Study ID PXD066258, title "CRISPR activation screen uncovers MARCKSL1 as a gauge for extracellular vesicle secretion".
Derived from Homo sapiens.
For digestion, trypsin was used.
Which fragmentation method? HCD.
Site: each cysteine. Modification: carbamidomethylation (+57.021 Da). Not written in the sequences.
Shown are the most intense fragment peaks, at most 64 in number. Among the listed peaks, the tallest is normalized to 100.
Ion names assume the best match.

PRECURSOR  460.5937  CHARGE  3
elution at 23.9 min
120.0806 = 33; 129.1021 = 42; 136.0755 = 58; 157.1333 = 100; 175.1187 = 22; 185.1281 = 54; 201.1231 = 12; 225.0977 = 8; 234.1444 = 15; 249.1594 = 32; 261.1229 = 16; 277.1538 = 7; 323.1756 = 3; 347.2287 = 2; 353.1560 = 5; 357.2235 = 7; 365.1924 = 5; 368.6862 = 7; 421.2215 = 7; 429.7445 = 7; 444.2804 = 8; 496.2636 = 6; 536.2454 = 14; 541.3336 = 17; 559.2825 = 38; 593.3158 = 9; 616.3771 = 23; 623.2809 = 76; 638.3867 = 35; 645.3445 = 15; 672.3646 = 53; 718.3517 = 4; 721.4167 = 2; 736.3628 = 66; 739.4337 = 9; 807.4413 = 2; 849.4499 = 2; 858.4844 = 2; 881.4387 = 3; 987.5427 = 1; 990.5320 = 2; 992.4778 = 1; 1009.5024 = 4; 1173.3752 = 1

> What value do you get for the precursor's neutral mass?
Neutral mass: 1378.759 Da; formula: (m/z − 1.00728) × 3.

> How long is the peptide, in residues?
The peptide is 12 residues long.

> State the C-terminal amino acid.
Lysine, i.e. K.

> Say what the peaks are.
234.1444: y2 +SK; 347.2287: y3 +L; 444.2804: y4 +P; 541.3336: y5 +P; 638.3867: y6 +P; 739.4337: y7 +T; 990.5320: y9 +NH; 277.1538: b2 +LY; 129.1021: y1-H2O; 721.4167: y7-H2O; 858.4844: y8-H2O; 429.7445: y8-H2O++; 249.1594: a2; 353.1560: internal-NHT; 365.1924: internal-INH; 136.0755: imm(Y)

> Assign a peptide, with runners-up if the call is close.
1. LYINHTPPPLSK	very high

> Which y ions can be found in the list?
y2, y3, y4, y5, y6, y7 and y9.

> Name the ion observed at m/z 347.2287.
That peak, m/z 347.2287, is y3: the last 3 residues (LSK), charge 1+.

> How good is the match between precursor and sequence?
The mass error is -1.2 ppm, as the calculated m/z is 460.5942.

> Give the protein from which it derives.
THO complex subunit 2 (THOC2, Q8NI27), residues 1438 to 1449.